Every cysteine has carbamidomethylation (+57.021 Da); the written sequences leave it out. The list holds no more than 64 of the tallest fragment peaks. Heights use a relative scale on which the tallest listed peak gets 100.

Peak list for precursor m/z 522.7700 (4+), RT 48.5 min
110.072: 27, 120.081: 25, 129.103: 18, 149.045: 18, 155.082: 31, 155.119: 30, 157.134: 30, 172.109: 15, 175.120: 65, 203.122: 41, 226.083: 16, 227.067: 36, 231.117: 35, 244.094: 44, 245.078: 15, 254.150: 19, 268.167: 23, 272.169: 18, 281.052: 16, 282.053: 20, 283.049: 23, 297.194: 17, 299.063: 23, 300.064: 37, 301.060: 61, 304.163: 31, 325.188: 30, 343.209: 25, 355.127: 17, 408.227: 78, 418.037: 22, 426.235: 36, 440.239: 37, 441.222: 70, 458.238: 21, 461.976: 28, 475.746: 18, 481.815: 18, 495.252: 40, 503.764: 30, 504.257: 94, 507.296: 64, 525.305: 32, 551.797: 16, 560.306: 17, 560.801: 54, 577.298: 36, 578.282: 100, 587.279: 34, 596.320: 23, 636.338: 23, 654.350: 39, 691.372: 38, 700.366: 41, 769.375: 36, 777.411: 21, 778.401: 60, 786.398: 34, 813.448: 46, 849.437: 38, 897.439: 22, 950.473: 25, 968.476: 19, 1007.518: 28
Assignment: PGLGTVEDQALGTASLHHQ[Deamidated]R (0.99)
Modifications: deamidation on Q19; Molecular formula: C88H142N28O31; Intensity explained: 59%; Bonds covered: 18 of 19; Measured neutral mass: 2087.051 Da
What each peak is:
* 110.072 = imm. H
* 155.082 = b2
* 175.120 = y1
* 227.067 = ED-H2O internal
* 244.094 = DQ internal
* 245.078 = ED internal
* 268.167 = b3
* 297.194 = a4
* 304.163 = y2
* 325.188 = b4
* 408.227 = b5-H2O
* 426.235 = b5
* 441.222 = y3
* 475.746 = y8^2
* 495.252 = y9-H2O^2
* 504.257 = y9^2
* 507.296 = b6-H2O
* 525.305 = b6
* 551.797 = y10-H2O^2
* 560.801 = y10^2
* 578.282 = y4
* 596.320 = y11^2
* 636.338 = b7-H2O
* 654.350 = b7
* 691.372 = y5
* 769.375 = b8
* 778.401 = y6
* 849.437 = y7
* 897.439 = b9
* 950.473 = y8
* 968.476 = b10
* 1007.518 = y9

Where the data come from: Taxon: Homo sapiens. Fragmentation = HCD.